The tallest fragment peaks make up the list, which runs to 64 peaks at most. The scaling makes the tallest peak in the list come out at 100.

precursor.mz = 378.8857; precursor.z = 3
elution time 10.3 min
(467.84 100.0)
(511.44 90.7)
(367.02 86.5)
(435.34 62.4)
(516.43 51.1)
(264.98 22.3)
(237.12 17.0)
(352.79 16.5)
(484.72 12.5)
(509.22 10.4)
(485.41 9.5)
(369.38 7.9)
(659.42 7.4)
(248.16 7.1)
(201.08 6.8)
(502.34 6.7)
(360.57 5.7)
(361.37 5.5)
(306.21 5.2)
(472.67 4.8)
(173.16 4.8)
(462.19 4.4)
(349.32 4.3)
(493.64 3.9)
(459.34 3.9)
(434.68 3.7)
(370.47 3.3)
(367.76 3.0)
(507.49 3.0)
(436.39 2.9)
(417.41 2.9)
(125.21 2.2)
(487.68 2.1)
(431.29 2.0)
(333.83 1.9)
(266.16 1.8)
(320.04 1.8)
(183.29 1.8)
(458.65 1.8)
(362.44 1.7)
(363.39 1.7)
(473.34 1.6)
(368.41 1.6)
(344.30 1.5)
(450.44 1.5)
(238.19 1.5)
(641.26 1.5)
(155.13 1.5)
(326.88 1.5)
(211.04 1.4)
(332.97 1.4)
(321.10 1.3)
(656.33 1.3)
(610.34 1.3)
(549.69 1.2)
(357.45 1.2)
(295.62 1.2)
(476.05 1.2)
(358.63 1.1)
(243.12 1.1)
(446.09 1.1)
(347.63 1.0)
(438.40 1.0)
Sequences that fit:
- LSTENKITTK	confident
PTMs: none; Elemental formula: C48H87N13O18; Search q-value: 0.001; Protein: Condensin complex subunit 2 (NCAPH, Q15003); Order taken from the database: N5-K6, T9-K10
Assignments:
ion	m/z
a2	173.16
b2	201.08
y2	248.16
y3	349.32
y6++	352.79
y7++	417.41
b4	431.29
b8-H2O++	435.34
y4	462.19
y8++	467.84
y9++	511.44

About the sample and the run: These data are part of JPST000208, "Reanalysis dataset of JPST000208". Organism of origin: Homo sapiens. The sample: material: cultured cells; health: colorectal cancer; mixed cell lines: SW480 (non-metastatic) and SW620 (metastatic). Digest: trypsin. Instrument | LTQ Orbitrap Velos. Fragment masses are of low resolution, good to about 0.5 m/z.